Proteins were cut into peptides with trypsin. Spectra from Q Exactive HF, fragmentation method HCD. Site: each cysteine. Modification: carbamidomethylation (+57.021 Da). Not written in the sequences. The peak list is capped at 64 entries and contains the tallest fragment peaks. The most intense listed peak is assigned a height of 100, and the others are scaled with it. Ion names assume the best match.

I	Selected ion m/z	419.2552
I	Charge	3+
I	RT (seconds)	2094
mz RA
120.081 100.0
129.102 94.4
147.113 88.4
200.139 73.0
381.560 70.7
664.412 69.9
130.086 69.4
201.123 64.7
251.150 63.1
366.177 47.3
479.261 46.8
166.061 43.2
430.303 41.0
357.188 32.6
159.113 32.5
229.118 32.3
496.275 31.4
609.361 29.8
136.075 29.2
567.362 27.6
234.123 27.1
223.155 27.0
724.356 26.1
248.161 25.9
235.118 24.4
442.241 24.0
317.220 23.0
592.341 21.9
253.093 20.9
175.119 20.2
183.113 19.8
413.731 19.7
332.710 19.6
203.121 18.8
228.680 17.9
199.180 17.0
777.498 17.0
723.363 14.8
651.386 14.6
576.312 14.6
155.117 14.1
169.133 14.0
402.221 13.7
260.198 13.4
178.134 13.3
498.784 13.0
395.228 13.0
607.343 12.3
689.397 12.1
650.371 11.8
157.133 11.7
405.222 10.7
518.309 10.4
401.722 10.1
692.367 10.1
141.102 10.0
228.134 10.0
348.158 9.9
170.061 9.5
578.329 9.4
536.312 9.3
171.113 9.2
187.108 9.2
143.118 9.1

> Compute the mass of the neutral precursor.
From (m/z − 1.00728) × 3 we get 1254.744 Da.

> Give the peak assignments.
147.113,y1
260.198,y2
317.220,y3
159.113,y3++
430.303,y4
567.362,y5
664.412,y6
332.710,y6++
777.498,y7
381.560,y10+++
251.150,b2
366.177,b3
479.261,b4
592.341,b5
689.397,b6
413.731,b7++
498.784,b9++
129.102,y1-H2O
130.086,y1-NH3
223.155,a2
405.222,internal-PHLG
518.309,internal-PHLGI

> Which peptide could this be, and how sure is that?
LHDILPHLGIK [firm]